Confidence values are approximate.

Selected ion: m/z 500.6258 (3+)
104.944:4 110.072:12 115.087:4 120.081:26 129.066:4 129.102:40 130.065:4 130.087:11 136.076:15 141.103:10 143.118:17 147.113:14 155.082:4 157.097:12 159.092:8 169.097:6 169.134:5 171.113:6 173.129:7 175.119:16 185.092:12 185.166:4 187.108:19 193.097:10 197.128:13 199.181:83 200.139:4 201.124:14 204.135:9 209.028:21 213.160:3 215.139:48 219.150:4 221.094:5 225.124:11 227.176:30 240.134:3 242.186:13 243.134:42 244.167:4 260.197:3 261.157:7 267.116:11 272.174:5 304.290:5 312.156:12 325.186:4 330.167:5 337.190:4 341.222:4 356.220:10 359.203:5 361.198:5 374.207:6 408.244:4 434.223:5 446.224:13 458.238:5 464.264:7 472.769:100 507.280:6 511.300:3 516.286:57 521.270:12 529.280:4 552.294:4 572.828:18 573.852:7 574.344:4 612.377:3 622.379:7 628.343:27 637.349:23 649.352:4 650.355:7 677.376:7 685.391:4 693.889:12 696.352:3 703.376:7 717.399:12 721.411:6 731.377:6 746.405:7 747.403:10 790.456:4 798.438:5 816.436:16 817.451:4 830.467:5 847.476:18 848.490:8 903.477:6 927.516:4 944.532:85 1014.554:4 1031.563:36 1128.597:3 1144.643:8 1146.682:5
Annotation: 129.102 [y1-H2O] | 130.087 [y1-NH3] | 136.076 [imm. Y] | 143.118 [int GL-CO] | 147.113 [y1] | 155.082 [int PG] | 157.097 [int SP-CO] | 171.113 [int GL] | 173.129 [int LS-CO] | 185.092 [int SP] | 187.108 [y2-NH3] | 193.097 [int YG-CO] | 199.181 [a2] | 201.124 [int LS] | 204.135 [y2] | 215.139 [int LE-CO] | 221.094 [int YG] | 225.124 [int LE-H2O] | 227.176 [b2] | 243.134 [int LE] | 261.157 [y3] | 312.156 [int ELS-H2O] | 330.167 [int ELS] | 356.220 [b3] | 472.769 [y9^2+] | 507.280 [y10-H2O^2+] | 516.286 [y10^2+] | 521.270 [y5] | 572.828 [y11^2+] | 628.343 [y12-H2O^2+] | 637.349 [y12^2+] | 677.376 [y6] | 693.889 [y13^2+] | 790.456 [y7] | 847.476 [y8] | 944.532 [y9] | 1031.563 [y10] | 1144.643 [y11]
Top candidate: ILELSPGLRPYGGK 0.99
Mods: none | Elemental formula: C69H114N18O19 | Theoretical neutral mass: 1498.8508 Da | Explained intensity: 68% | Backbone bonds with an ion: 12 of 13 | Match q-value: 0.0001 | Protein match: Alanine--tRNA ligase (TGGT1_219540, S7WHV1) | Position in protein: 532-545 | Observed mass: 1498.856 Da

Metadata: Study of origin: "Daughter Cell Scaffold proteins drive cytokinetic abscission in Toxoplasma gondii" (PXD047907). The sample material stems from Toxoplasma gondii GT1. Recorded for this sample: material: tachyzoites. Digestion of the proteins employed trypsin. Instrument used: Q Exactive.